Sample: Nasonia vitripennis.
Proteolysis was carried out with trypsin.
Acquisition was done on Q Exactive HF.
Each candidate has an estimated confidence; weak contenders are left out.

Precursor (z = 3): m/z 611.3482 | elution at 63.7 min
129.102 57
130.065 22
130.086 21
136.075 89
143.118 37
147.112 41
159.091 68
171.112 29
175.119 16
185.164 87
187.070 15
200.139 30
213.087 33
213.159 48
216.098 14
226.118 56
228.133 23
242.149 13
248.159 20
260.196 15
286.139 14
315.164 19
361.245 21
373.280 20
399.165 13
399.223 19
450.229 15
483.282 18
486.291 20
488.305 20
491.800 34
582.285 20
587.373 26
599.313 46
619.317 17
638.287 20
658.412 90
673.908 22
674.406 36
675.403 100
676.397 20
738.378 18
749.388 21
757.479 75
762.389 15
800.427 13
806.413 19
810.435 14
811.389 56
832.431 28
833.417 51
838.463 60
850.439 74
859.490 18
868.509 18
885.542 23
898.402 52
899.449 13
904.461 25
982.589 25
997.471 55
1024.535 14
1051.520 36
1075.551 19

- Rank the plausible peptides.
  VLVAHNDTPQVAVDLLK
Probability: 0.99

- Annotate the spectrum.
  129.102	y1-H2O
130.086	y1-NH3
147.112	y1
185.164	a2
213.159	b2
260.196	y2
286.139	internal AVD
373.280	y3
399.223	internal AVDL
483.282	y9-NH3(2+)
488.305	y4
491.800	y9(2+)
587.373	y5
658.412	y6
749.388	b7
757.479	y7
810.435	y15(2+)
832.431	b8-H2O
833.417	b8-NH3
850.439	b8
868.509	y8-NH3
885.542	y8
982.589	y9
1075.551	b10
Another precursor seems to contribute: KNENLPDWYSQVITK/3 at m/z 612.32, with y2 248.159, y3 361.245, b5 599.313, y6 675.403, b7 811.389, y7 838.463, b8 997.471